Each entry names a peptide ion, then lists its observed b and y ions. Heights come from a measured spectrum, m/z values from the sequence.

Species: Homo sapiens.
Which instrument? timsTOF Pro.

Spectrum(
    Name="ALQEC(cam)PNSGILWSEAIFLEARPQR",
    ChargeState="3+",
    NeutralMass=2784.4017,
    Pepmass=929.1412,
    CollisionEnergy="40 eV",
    Mz=np.array([313.19,442.23,602.26,708.88,756.41,813.36,987.03,1092.58,1172.60,1237.12,1301.15]),
    int=np.array([32,39,59,59,46,42,67,75,100,46,16]),
    ann=["b3","b4","b5","y12^2","y6","b7","y17^2","y19^2","y20^2","y21^2","y22^2"]
)

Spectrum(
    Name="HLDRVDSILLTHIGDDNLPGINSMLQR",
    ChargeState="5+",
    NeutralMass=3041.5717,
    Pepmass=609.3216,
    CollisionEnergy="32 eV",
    Mz=np.array([303.18,366.18,368.69,412.21,416.26,468.75,508.27,525.29,547.30,581.83,621.35,634.33,700.89,736.37,748.38,765.37,823.41,843.45,861.46,890.44,900.97,918.48,936.49,957.99,997.51,1014.53,1015.54,1049.57,1162.66]),
    int=np.array([80,47,100,44,60,71,95,71,35,40,36,84,58,73,80,60,32,38,46,33,62,15,77,84,27,7,58,17,33]),
    ann=["y2","b3","b6^2","b7^2","y3","b8^2","y9^2","b9^2","y4","b10^2","b5","y5","b12^2","b6","y6","y14^2","b7","b15^2","y7","y16^2","b16^2","y8","b8","b17^2","y18^2","b18^2","y9","b9","b10"]
)

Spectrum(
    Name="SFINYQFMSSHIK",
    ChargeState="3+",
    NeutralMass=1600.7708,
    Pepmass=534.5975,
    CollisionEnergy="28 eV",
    Mz=np.array([348.19,397.26,425.22,462.23,484.29,570.78,571.32,625.30,684.34,702.36,728.34,849.43,977.49]),
    int=np.array([40,63,51,63,100,59,71,34,44,42,55,59,19]),
    ann=["b3","y3","y7^2","b4","y4","y9^2","y5","b5","y11^2","y6","b12^2","y7","y8"]
)

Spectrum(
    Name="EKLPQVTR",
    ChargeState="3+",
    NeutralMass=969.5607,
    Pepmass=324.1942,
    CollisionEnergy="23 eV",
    Mz=np.array([276.17,357.22,371.23,375.24,468.28,503.29,596.34,600.35,713.43]),
    int=np.array([33,49,93,100,5,47,27,38,47]),
    ann=["y2","y6^2","b3","y3","b4","y4","b5","y5","y6"]
)

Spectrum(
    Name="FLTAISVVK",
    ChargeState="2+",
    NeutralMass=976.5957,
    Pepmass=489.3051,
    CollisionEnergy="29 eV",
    Mz=np.array([246.18,345.25,432.28,433.24,545.37,616.40,717.45,830.53]),
    int=np.array([40,17,30,7,25,22,100,35]),
    ann=["y2","y3","y4","b4","y5","y6","y7","y8"]
)

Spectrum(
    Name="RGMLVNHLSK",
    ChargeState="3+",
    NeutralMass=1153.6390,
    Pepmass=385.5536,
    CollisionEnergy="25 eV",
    Mz=np.array([345.17,458.25,484.29,557.32,671.37,697.40,808.42]),
    int=np.array([64,58,31,51,21,100,24]),
    ann=["b3","b4","y4","b5","b6","y6","b7"]
)

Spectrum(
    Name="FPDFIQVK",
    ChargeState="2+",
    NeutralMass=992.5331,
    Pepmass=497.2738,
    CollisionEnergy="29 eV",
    Mz=np.array([245.13,246.18,360.16,374.24,487.32,507.22,620.31,634.39,748.37,749.42,846.47,847.43]),
    int=np.array([34,49,66,87,58,34,13,60,47,100,86,15]),
    ann=["b2","y2","b3","y3","y4","b4","b5","y5","b6","y6","y7","b7"]
)

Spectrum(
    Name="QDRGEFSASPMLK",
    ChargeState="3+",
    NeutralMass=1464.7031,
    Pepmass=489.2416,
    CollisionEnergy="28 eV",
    Mz=np.array([260.20,488.29,575.32,586.26,646.36,733.33,733.39]),
    int=np.array([67,50,68,76,83,100,39]),
    ann=["y2","y4","y5","b5","y6","b6","y7"]
)

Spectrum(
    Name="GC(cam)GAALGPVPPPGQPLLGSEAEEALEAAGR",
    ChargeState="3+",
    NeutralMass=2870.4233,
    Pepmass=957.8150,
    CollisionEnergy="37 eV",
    Mz=np.array([346.12,374.21,417.16,503.26,508.75,530.24,587.26,616.34,684.31,687.38,701.84,783.38,806.91,816.42,880.43,945.46,947.98,977.49,996.51,1016.50,1045.03,1074.54,1131.56,1145.54,1171.60,1228.15,1232.58,1259.62,1263.66,1289.60,1327.69,1402.68,1469.76]),
    int=np.array([45,83,36,46,60,71,26,24,32,32,48,100,77,28,26,29,46,51,29,37,58,36,35,6,32,4,18,46,32,32,26,35,20]),
    ann=["b4","y4","b5","y5","y10^2","b6","b7","y6","b8","y7","y14^2","b9","y16^2","y8","b10","y9","y19^2","b11","y20^2","y10","y21^2","b12","b13","y11","y24^2","y25^2","y12","b14","y26^2","y13","y28^2","y14","b16"]
)